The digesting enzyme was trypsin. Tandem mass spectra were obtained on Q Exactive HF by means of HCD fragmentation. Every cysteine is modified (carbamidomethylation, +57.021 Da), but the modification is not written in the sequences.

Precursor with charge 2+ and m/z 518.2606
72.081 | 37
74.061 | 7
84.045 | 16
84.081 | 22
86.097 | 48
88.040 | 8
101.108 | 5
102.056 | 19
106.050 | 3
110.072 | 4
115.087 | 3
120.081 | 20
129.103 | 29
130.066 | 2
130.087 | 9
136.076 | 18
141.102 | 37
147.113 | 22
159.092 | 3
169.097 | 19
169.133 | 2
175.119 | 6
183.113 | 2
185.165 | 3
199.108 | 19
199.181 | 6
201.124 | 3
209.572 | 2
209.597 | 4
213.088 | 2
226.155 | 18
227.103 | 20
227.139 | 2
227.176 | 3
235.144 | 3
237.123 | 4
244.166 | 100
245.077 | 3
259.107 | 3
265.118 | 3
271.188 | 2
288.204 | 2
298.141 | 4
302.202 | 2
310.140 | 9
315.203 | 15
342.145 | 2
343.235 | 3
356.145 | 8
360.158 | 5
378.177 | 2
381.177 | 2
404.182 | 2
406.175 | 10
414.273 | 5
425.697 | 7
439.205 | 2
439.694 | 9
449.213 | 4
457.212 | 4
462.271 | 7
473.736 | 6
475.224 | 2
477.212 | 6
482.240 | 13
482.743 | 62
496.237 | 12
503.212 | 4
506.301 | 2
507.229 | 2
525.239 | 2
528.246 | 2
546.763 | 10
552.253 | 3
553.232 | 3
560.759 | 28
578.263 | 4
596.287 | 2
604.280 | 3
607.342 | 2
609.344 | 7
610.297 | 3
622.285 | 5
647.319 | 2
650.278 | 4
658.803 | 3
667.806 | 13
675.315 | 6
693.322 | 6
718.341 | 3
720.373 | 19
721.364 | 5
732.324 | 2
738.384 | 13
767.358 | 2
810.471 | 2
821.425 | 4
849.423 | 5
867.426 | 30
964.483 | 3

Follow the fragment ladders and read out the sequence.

In neutral form, the 2+ precursor at m/z 518.2606 has a mass of 1034.507 Da.

y ions, from the C-terminus, starting at water plus a proton (19.018):
y1 147.113: +128.095 = K
y2 244.166: +97.053 = P
y3 315.203: +71.037 = A
y4 462.271: +147.068 = F
y5 609.344: +147.073 = F
y6 738.384: +129.040 = a mass that would fit E
y7 867.426: +129.042 = E
y8 964.483: +97.057 = P
Remaining mass between the last y ion and MH+: 71.03 = A

Stepping through the b ions from the N-terminus, beginning from a proton (1.007):
b2 169.097: +168.090 = possibly A + P (order not shown)
b3 298.141: +129.044 = E

These singly charged ions give only part of the sequence: APE[129.040 Da]FFAPK.

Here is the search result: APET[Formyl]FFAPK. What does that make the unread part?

T[Formyl] weighs 129.043, for the gap of 129.040.
Total: 1034.507 Da calculated, 1034.507 Da from the precursor.

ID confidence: fairly high, 90%
Labelled peaks: 147.113 = y1, 244.166 = y2, 315.203 = y3, 462.271 = y4, 609.344 = y5, 738.384 = y6, 867.426 = y7, 964.483 = y8, 482.743 = y8(2+), 169.097 = b2, 298.141 = b3, 129.103 = y1-H2O, 130.087 = y1-NH3, 226.155 = y2-H2O, 227.139 = y2-NH3, 720.373 = y6-H2O, 721.364 = y6-NH3, 849.423 = y7-H2O, 473.736 = y8-H2O(2+), 141.102 = a2, 199.108 = PE-CO internal, 227.103 = PE internal, 356.145 = PET[Formyl] internal, 503.212 = PET[Formyl]F internal, 553.232 = ET[Formyl]FF internal, 84.045 = Imm-E-H2O, 84.081 = Imm-K-NH3, 101.108 = Imm-K, 102.056 = Imm-E, 120.081 = Imm-F